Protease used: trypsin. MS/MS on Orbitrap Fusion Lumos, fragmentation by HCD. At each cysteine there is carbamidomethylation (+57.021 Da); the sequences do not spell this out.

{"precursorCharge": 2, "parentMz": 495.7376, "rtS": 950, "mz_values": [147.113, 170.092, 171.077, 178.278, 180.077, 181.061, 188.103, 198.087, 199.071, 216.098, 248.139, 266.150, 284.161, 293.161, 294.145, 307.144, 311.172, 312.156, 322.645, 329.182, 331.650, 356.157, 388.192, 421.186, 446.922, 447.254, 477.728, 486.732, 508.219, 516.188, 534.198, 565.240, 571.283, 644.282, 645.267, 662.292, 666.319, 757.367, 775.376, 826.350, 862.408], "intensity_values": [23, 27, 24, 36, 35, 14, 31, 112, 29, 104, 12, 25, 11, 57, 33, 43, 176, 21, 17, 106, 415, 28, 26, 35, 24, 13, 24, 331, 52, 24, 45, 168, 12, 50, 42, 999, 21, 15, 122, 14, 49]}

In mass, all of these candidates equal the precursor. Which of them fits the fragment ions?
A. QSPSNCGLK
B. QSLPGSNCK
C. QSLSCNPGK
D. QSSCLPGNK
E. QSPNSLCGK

It's B: QSLPGSNCK. Matched ions (b and y): 5 for A, 12 for B, 8 for C, 5 for D and 5 for E.

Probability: 99%
Labelled peaks: [(147.113, "y(1)"), (307.144, "y(2)"), (421.186, "y(3)"), (508.219, "y(4)"), (565.240, "y(5)"), (662.292, "y(6)"), (331.650, "y(6)^2"), (775.376, "y(7)"), (388.192, "y(7)^2"), (862.408, "y(8)"), (216.098, "b(2)"), (329.182, "b(3)"), (644.282, "y(6)-18"), (645.267, "y(6)-17"), (322.645, "y(6)-18^2"), (757.367, "y(7)-18"), (198.087, "b(2)-18"), (199.071, "b(2)-17"), (311.172, "b(3)-18"), (312.156, "b(3)-17"), (666.319, "b(7)-18"), (826.350, "b(8)-18"), (188.103, "a(2)"), (486.732, "p-18^2"), (356.157, "internal-PGSN"), (516.188, "internal-PGSNC")]